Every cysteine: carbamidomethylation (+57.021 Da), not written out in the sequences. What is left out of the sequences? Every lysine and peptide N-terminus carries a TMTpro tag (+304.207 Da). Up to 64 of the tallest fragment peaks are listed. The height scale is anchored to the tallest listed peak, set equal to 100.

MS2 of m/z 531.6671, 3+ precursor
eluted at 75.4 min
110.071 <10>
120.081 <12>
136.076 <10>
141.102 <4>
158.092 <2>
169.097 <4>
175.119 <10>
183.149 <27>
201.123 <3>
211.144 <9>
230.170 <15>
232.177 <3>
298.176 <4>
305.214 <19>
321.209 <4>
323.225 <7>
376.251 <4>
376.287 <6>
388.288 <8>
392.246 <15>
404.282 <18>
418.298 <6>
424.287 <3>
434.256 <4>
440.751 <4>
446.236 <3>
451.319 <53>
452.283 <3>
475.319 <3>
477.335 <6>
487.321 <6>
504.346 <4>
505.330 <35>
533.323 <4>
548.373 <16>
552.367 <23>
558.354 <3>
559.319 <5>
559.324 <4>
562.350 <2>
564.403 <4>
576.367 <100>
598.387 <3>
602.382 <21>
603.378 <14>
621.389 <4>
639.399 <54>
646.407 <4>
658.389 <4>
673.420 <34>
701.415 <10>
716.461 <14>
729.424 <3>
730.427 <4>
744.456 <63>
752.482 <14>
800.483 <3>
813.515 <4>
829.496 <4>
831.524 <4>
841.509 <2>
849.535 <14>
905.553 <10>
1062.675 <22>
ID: SLAPAPLSTK [very high]
PTMs: only the fixed ones
Chemical formula: C60[13C]14H127N13[15N]4O20
Theoretical neutral mass: 1591.9794 Da
Intensity explained: 67%
Bonds covered: 9 of 9
Source protein: Pituitary homeobox 1 (Pitx1, P70314)
Observed mass: 1591.979 Da
Explained peaks: 141.102 int. AP-CO, 169.097 int. AP, 183.149 int. PL-CO, 201.123 int. LS, 211.144 int. PL, 298.176 int. PLS, 305.214 tag ion, 392.246 b1, 451.319 y1, 477.335 a2, 487.321 b2-H2O, 505.330 b2, 548.373 a3, 552.367 y2, 558.354 b3-H2O, 576.367 b3, 621.389 y3-H2O, 639.399 y3, 673.420 b4, 716.461 a5, 744.456 b5, 752.482 y4, 813.515 a6, 831.524 y5-H2O, 841.509 b6, 849.535 y5

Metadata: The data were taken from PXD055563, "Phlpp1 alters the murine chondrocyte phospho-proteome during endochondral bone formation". The analysed material came from Mus musculus. Recorded for this sample: material: chondrocytes; extract: total protein (unenriched); fraction: 04. The digest was prepared with trypsin. Instrument: Orbitrap Fusion Lumos.